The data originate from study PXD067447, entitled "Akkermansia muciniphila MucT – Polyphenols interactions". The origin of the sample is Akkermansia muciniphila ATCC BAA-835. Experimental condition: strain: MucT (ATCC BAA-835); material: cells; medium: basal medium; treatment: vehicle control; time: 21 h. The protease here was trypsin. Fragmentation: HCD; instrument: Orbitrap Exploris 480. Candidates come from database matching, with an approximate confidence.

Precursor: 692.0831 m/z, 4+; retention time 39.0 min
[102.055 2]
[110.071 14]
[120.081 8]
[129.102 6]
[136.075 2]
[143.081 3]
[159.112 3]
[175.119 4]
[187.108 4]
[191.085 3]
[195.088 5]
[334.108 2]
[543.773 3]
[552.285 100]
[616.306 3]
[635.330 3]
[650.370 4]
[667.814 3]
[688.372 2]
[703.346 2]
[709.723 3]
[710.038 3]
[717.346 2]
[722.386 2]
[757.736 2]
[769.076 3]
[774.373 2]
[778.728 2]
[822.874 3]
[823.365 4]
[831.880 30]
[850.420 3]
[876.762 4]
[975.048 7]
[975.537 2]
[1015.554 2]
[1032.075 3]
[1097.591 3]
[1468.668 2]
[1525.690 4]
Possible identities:
  HGMNIFRIFDCVNDPRNMETSIR | good, 90%
Modified residues: none
Calculated monoisotopic mass: 2764.2996 Da
Mass error: +1.3 ppm
Explained intensity: 73%
Bond coverage: 9 of 22
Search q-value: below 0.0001
Observed mass: 2764.303 Da
Stretches of unproven order: M3-D10, P15-R16, N17-I22
Annotated peaks: 102.06 [imm E]; 110.07 [imm H]; 120.08 [imm F]; 175.12 [y1]; 195.09 [b2]; 543.77 [y9-17^2]; 552.29 [y9^2]; 616.31 [b10^2]; 667.81 [b11^2]; 717.35 [b12^2]; 774.37 [b13^2]; 822.87 [b14-18^2]; 823.37 [b14-17^2]; 831.88 [b14^2]; 850.42 [y7]; 876.76 [y22^3]